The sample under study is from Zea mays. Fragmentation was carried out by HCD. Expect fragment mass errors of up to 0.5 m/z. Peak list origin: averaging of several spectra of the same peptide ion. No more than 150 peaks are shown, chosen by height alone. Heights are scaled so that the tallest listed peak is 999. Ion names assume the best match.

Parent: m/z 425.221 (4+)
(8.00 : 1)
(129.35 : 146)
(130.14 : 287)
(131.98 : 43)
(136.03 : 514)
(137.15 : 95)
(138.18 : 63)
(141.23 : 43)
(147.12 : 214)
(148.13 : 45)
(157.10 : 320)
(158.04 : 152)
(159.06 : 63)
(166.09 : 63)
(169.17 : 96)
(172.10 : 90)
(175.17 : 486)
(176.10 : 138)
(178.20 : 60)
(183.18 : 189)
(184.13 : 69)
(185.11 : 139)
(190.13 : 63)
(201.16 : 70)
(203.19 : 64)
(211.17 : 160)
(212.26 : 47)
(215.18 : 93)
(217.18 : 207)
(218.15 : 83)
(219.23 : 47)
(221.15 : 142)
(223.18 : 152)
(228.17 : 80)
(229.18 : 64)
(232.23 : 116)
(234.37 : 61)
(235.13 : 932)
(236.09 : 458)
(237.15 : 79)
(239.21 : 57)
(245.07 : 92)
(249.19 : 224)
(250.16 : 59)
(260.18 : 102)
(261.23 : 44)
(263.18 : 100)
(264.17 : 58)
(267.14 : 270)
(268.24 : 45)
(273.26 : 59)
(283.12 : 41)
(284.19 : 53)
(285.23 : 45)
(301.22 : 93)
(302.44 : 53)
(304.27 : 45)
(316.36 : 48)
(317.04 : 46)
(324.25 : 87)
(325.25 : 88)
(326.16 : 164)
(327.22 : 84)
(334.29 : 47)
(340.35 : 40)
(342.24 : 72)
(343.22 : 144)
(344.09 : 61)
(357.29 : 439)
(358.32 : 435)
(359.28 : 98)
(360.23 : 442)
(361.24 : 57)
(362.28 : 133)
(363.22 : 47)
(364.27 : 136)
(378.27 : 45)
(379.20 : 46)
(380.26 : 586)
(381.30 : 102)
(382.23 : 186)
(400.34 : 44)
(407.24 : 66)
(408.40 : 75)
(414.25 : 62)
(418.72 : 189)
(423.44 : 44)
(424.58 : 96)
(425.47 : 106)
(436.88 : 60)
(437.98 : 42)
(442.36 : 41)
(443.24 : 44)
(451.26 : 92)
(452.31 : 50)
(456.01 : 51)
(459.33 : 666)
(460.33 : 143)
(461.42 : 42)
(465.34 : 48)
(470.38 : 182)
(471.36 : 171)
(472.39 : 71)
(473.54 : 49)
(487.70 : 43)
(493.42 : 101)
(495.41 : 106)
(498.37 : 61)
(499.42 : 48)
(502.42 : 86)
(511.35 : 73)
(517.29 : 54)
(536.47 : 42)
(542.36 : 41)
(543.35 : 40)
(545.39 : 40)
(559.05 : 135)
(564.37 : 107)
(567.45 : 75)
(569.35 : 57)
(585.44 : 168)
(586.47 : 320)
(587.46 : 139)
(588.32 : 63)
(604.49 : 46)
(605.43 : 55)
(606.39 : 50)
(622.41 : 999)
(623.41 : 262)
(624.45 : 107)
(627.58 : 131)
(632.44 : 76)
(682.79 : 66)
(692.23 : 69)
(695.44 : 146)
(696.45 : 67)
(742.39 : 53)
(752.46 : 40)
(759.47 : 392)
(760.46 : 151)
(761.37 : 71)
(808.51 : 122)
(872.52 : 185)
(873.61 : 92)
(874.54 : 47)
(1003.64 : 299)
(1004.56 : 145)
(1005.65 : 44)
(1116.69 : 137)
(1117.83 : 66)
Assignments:
m/z 175.17: y1 +R
m/z 232.23: y2 +G
m/z 360.23: y3 +Q
m/z 459.33: y4 +V
m/z 622.41: y5 +Y
m/z 759.47: y6 +H
m/z 380.26: y6 2+
m/z 872.52: y7 +L
m/z 436.88: y7 2+
m/z 1003.64: y8 +M
m/z 502.42: y8 2+
m/z 1116.69: y9 +L
m/z 559.05: y9 2+
m/z 627.58: y10 2+ +H
m/z 203.19: b2 +MA
m/z 316.36: b3 +L
m/z 695.44: b6 +EHL
m/z 470.38: b8 2+ +ML
m/z 157.10: y1-H2O
m/z 215.18: y2-NH3
m/z 342.24: y3-H2O
m/z 343.22: y3-NH3
m/z 742.39: y6-NH3
m/z 185.11: b2-H2O
m/z 564.37: b5-H2O
m/z 136.03: Imm-Y
m/z 361.24: y3 isotope
m/z 460.33: y4 isotope
m/z 623.41: y5 isotope
m/z 696.45: b6 isotope
m/z 760.46: y6 isotope
m/z 873.61: y7 isotope
m/z 1004.56: y8 isotope
m/z 1117.83: y9 isotope
Peptide call: MALEHLMLHYVQGR
Reliability: confident
Mods: none; Molecular formula: C75H120N22O19S2; Monoisotopic mass: 1696.8542 Da; Intensity explained: 39%; Bonds covered: 12 of 13